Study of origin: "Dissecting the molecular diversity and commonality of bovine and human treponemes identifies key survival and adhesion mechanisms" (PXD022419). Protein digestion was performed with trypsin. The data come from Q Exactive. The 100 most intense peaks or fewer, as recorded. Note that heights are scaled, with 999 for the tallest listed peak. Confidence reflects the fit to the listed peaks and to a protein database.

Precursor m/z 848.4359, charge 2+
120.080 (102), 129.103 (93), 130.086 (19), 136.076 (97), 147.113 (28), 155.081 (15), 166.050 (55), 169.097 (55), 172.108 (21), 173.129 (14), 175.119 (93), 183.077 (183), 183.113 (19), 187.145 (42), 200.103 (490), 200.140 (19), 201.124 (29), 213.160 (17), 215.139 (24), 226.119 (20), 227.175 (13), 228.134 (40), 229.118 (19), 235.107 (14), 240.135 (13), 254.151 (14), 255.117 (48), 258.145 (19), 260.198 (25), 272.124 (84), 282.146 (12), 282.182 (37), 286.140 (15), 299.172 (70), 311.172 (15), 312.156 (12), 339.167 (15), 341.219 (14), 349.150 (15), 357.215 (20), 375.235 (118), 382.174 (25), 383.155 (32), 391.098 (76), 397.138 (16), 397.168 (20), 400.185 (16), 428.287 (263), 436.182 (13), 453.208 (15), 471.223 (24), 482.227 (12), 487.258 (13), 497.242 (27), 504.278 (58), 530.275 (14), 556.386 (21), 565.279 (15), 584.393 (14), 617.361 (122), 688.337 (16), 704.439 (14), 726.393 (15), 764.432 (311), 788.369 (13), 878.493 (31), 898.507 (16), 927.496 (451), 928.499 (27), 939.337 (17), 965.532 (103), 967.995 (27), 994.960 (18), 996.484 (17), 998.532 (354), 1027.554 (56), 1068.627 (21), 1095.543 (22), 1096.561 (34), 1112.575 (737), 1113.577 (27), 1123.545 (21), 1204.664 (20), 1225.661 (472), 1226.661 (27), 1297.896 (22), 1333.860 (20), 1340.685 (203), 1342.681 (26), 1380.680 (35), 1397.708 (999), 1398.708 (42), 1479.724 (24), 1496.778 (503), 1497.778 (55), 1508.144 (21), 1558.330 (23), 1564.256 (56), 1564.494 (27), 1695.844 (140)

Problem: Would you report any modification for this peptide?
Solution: No, none.

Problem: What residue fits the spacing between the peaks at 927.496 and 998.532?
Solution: That is a gap of 71.036, so it matches alanine (A) (residue mass 71.037).

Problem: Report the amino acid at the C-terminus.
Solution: That is arginine (R).

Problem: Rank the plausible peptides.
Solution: AQVGDLNAYFLESLR (confidence 0.99)

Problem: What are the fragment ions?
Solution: 120.080 [imm F], 136.076 [imm Y], 172.108 [a2], 173.129 [int(SL-28)], 175.119 [y1], 183.077 [b2-17], 183.113 [int(SL-18)], 200.103 [b2], 200.140 [int(QV-28)], 201.124 [int(SL)], 228.134 [int(QV)], 229.118 [int(DL)], 235.107 [int(AY)], 272.124 [int(VGD)], 282.146 [b3-17], 286.140 [int(GDL)], 299.172 [b3], 339.167 [b4-17], 349.150 [int(NAY)], 375.235 [y3], 382.174 [int(AYF)], 400.185 [int(QVGD)], 453.208 [b5-18], 471.223 [b5], 504.278 [y4], 617.361 [y5], 764.432 [y6], 927.496 [y7], 928.499 [y7 isotope], 998.532 [y8], 1095.543 [y9-17], 1112.575 [y9], 1113.577 [y9 isotope], 1225.661 [y10], 1226.661 [y10 isotope], 1340.685 [y11], 1380.680 [y12-17], 1397.708 [y12], 1398.708 [y12 isotope], 1496.778 [y13], 1497.778 [y13 isotope]

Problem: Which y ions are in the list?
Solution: y1, y3, y4, y5, y6, y7, y8, y9, y10, y11, y12 and y13.

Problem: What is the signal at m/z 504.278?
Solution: The peak at m/z 504.278 is the ion y4, which here means the last 4 residues (ESLR), charge 1+.